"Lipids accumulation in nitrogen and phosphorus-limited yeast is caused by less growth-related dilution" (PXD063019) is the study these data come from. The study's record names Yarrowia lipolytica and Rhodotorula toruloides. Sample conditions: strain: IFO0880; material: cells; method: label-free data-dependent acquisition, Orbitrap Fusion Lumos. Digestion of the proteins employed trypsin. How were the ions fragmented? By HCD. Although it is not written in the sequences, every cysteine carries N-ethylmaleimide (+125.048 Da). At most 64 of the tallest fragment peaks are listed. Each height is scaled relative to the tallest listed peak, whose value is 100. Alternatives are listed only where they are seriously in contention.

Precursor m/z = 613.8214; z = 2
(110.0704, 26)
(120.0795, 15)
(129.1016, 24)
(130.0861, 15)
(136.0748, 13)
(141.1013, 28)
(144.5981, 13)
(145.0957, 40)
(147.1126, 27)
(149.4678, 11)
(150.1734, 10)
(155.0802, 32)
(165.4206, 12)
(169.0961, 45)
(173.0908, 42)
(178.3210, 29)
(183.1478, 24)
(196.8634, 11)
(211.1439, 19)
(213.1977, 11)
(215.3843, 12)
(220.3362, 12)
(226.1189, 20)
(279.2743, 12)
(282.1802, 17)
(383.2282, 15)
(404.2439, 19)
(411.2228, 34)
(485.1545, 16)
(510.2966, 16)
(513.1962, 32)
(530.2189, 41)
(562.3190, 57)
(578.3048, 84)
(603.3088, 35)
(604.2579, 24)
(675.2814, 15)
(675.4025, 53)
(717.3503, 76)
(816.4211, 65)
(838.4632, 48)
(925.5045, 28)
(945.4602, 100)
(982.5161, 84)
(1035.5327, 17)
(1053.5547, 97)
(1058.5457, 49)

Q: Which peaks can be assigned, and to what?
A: 945.4602 = y_10, 578.3048 = y_12^2+, 717.3503 = y_8, 816.4211 = y_9, 1058.5457 = y_11, 169.0961 = b_2, 603.3088 = y_7, 411.2228 = b_4, 141.1013 = a_2, 147.1126 = y_1, 129.1016 = y_1-H2O, 282.1802 = b_3, 510.2966 = b_5, 130.0861 = y_1-NH3, 383.2282 = a_4

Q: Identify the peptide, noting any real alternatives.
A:
  APIEVNGGAAAEK (0.99)

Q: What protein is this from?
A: Thioredoxin reductase (AAT19DRAFT_9688, A0A2T0A2V4, Rhodotorula toruloides), residues 72 to 84 (not unique: other genes encoding it, 2).

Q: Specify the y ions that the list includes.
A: y1, y7, y8, y9, y10, y11 and y12.

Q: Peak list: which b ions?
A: b2, b3, b4 and b5.